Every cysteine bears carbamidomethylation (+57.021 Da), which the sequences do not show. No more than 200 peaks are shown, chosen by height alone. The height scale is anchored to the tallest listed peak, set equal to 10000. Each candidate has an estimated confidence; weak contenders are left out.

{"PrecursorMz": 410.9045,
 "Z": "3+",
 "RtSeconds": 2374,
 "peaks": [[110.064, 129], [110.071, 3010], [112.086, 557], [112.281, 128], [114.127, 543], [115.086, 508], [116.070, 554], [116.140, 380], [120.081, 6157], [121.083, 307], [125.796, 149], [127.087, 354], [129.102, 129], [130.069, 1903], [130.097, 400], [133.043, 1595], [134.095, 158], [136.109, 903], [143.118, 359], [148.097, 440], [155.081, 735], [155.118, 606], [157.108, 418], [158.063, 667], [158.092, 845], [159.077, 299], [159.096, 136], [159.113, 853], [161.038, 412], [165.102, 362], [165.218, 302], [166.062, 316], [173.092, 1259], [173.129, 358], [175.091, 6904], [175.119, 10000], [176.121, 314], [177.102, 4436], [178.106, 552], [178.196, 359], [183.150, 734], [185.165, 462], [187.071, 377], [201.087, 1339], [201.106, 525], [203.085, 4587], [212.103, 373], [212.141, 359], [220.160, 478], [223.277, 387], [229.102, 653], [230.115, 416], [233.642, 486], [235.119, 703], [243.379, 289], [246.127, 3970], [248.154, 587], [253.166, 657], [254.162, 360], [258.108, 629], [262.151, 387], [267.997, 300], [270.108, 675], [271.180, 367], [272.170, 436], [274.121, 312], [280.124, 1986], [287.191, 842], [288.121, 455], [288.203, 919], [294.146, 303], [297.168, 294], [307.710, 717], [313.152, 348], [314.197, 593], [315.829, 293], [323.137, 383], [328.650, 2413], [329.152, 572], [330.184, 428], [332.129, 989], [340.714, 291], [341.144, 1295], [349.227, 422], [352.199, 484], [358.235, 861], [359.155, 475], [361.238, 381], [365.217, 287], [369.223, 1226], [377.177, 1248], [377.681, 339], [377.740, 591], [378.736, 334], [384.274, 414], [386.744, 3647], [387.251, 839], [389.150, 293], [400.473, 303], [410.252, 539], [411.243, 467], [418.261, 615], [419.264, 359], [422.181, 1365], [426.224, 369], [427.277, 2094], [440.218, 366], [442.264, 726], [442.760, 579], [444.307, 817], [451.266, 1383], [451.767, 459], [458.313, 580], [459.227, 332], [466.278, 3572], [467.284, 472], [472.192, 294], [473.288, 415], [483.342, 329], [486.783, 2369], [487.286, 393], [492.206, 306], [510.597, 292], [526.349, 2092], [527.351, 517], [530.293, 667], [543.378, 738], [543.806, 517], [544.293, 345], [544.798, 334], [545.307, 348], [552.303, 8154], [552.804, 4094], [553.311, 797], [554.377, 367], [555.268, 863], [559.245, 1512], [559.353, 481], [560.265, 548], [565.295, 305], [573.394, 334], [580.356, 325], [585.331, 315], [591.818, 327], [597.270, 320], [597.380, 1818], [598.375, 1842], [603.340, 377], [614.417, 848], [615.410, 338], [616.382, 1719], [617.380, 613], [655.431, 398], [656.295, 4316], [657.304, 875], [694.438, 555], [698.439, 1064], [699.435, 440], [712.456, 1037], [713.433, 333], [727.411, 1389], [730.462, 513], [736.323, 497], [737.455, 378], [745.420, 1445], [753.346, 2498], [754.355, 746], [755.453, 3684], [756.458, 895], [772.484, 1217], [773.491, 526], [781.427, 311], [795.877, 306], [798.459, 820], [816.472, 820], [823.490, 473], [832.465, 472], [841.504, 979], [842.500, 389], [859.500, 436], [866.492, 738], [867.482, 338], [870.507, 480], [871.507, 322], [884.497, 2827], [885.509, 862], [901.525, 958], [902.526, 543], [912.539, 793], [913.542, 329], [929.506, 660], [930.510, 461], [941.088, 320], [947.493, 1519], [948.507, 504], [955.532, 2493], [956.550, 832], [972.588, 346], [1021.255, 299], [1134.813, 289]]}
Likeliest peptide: [Dimethyl]-VMAEGTAVLRR 90%
Modified residues: dimethylation on the N-terminus
Formula: C52H95N17O15S
Monoisotopic mass: 1229.6914 Da
Mass error: +0.2 ppm
Backbone bonds with an ion: 9 of 10
Source protein: MOB-like protein phocein (Mob4, Q6PEB6)
Residues: 2-12
Precursor neutral mass: 1229.692 Da
Residues whose order the peaks leave open: L9-R10
Fragment assignments:
* 112.09 = R-NH3 immonium
* 157.11 = y1-H2O
* 158.09 = y1-NH3
* 159.10 = y1-NH3+i
* 175.12 = y1
* 176.12 = y1+i
* 212.10 = GTA-H2O internal
* 230.12 = GTA internal
* 258.11 = AEG internal
* 270.11 = EGT-H2O internal
* 288.12 = EGT internal
* 307.71 = y5^2
* 314.20 = y2-NH3
* 330.18 = b3
* 332.13 = MAE internal
* 349.23 = y6-H2O^2
* 358.24 = y6^2
* 359.16 = AEGT internal
* 377.74 = y7-H2O^2
* 386.74 = y7^2
* 389.15 = MAEG internal
* 427.28 = y3-NH3
* 442.26 = y8-H2O^2
* 442.76 = y8-NH3^2
* 444.31 = y3
* 451.27 = y8^2
* 451.77 = y8^2+i
* 459.23 = b4
* 486.78 = y9^2
* 487.29 = y9^2+i
* 526.35 = y4-NH3
* 527.35 = y4-NH3+i
* 543.38 = y4
* 552.30 = y10^2
* 552.80 = y10^2+i
* 553.31 = y10^2+2i
* 597.38 = y5-NH3
* 614.42 = y5
* 698.44 = y6-NH3
* 755.45 = y7-NH3
* 756.46 = y7-NH3+i
* 772.48 = y7
* 773.49 = y7+i
* 884.50 = y8-NH3
* 901.53 = y8
* 902.53 = y8+i
* 955.53 = y9-NH3

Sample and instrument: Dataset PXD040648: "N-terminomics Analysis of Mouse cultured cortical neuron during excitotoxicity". Sampled organism(s): Mus musculus. The sample: strain: C57BL/6; material: primary cortical neurons (embryonic, 7 days in vitro); medium: neurobasal medium with B27; extract: N-terminal peptide enrichment (TAILS); fraction: fraction 1. Digestion of the proteins employed trypsin. Mass spectrometer LTQ Orbitrap, fragmentation HCD.